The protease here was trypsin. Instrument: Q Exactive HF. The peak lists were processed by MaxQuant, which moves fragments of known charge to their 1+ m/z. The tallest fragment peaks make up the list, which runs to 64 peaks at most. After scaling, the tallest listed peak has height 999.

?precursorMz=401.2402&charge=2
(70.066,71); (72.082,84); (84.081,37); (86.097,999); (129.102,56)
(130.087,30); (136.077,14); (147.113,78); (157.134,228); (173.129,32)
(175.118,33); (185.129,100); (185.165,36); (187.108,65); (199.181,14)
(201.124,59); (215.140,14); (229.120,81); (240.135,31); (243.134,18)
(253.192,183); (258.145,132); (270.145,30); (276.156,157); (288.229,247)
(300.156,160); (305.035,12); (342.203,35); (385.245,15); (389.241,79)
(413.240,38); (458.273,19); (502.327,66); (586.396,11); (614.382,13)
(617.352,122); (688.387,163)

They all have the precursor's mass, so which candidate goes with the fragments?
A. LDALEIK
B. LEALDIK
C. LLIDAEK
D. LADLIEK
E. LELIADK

Candidate D: LADLIEK.

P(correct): 99%
Explained peaks: 86.10 imm L/I, 157.13 a(2), 688.39 y(6), 300.16 b(3), 276.16 y(2), 258.15 y(2)-H2O, 617.35 y(5), 185.13 b(2), 229.12 internal-DL, 389.24 y(3), 147.11 y(1), 502.33 y(4), 201.12 internal-DL-CO, 129.10 y(1)-H2O, 413.24 b(4), 84.08 imm K-NH3, 342.20 internal-DLI, 130.09 y(1)-NH3, 243.13 internal-IE, 385.25 a(4), 215.14 internal-IE-CO